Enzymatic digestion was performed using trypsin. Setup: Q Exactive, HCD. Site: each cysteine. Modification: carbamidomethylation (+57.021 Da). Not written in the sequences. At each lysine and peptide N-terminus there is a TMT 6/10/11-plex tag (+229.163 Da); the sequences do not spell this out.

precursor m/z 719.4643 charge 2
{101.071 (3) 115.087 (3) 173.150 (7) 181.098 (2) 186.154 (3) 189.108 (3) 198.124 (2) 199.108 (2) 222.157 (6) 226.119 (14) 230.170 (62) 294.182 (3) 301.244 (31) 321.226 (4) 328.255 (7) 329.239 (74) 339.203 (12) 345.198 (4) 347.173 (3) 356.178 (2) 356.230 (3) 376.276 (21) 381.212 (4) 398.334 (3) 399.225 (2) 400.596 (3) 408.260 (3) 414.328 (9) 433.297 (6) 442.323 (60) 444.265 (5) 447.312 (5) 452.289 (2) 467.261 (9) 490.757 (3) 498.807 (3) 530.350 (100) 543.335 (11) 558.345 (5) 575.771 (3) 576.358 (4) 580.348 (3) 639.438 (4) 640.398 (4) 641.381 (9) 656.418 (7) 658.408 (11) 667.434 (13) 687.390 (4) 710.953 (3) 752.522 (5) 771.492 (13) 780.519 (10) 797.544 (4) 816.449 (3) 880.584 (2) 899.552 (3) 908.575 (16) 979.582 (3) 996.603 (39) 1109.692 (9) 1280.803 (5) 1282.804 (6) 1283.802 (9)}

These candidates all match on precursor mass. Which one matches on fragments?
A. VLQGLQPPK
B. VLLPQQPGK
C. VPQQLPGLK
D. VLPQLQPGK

Select D (VLPQLQPGK).

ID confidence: 99%
Assigned peaks:
376.28 → y1
433.30 → y2
530.35 → y3
658.41 → y4
771.49 → y5
899.55 → y6
996.60 → y7
498.81 → y7++
1109.69 → y8
329.24 → b1
442.32 → b2
667.43 → b4
780.52 → b5
908.58 → b6
640.40 → y4-H2O
641.38 → y4-NH3
979.58 → y7-NH3
301.24 → a1
414.33 → a2
639.44 → a4
752.52 → a5
880.58 → a6
710.95 → precursor-NH3++
198.12 → int PQ-CO
226.12 → int PQ
339.20 → int LPQ
452.29 → int LPQL
467.26 → int PQLQ
101.07 → imm(Q)
230.17 → whole tag